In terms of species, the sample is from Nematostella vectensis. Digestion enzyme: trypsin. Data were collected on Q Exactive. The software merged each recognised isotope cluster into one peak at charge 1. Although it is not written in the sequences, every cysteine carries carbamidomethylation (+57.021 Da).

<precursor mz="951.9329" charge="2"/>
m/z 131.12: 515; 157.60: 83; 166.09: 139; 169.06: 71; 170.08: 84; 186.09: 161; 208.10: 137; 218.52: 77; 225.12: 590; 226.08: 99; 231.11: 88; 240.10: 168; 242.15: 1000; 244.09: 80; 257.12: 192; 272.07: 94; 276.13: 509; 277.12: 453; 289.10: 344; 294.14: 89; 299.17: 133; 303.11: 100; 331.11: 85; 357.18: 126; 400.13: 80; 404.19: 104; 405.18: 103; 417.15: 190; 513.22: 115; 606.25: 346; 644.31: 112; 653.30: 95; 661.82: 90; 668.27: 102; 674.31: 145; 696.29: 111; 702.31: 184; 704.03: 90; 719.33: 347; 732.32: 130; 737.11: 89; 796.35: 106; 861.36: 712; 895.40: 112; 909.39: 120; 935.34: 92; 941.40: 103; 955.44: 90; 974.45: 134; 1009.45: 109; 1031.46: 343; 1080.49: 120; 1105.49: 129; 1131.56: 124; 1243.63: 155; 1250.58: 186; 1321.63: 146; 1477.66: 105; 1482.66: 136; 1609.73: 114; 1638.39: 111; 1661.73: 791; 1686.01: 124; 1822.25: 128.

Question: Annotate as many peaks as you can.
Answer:
166.09  y1
294.14  y2
861.36  y7
974.45  y8
1105.49  y9
1661.73  y14
895.40  y15²⁺
242.15  b2
299.17  b3
1250.58  b11
1321.63  b12
1609.73  b14
276.13  y2-H2O
277.12  y2-NH3
405.18  y3-NH3
225.12  b2-NH3
732.32  b13-H2O²⁺
796.35  b14-H2O²⁺
186.09  int(QG)
257.12  int(QQ)
289.10  int(CQ)
303.11  int(AAC)
417.15  int(CQQ)

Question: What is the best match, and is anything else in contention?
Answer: IQGQNQEMLHAACQQF
Certainty: 0.99
Next best: none in contention